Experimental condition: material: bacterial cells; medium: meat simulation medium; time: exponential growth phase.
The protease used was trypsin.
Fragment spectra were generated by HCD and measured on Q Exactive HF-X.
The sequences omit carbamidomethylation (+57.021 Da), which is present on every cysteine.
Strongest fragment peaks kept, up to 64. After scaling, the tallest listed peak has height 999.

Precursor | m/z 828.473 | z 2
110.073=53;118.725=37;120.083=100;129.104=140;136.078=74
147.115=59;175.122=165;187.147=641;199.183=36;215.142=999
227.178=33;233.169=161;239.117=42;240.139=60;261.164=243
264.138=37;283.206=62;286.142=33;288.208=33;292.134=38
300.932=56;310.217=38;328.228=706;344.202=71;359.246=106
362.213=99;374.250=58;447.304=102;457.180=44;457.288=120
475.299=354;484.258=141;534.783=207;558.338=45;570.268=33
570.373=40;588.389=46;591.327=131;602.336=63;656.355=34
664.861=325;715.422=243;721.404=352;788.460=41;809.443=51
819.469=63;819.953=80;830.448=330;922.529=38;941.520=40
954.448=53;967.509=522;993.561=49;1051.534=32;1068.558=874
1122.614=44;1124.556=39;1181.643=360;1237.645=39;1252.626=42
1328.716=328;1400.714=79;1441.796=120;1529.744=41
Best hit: TIIFITHDLNEALR
Estimated confidence: 99%
Could also be: nothing close
Molecular formula: C75H122N20O22; Theoretical neutral mass: 1654.9043 Da; Share of listed intensity explained: 87%; Bonds covered: 11 of 13
Assignments:
110.073: imm. H
120.083: imm. F
175.122: y1
187.147: a2
199.183: int. II-CO
215.142: b2
227.178: int. II
233.169: int. IF-CO
239.117: int. TH
261.164: int. IF
288.208: y2
310.217: b3-H2O
328.228: b3
344.202: int. FIT-H2O
359.246: y3
362.213: int. FIT
374.250: int. IIF
447.304: a4
457.288: b4-H2O
475.299: b4
484.258: y8²⁺
534.783: y9²⁺
570.373: b5-H2O
588.389: b5
591.327: y10²⁺
602.336: y5
664.861: y11²⁺
715.422: y6
721.404: y12²⁺
819.469: parent-H2O²⁺
819.953: parent-NH3²⁺
830.448: y7
941.520: b8
967.509: y8
1051.534: y9-NH3
1068.558: y9
1181.643: y10
1328.716: y11
1441.796: y12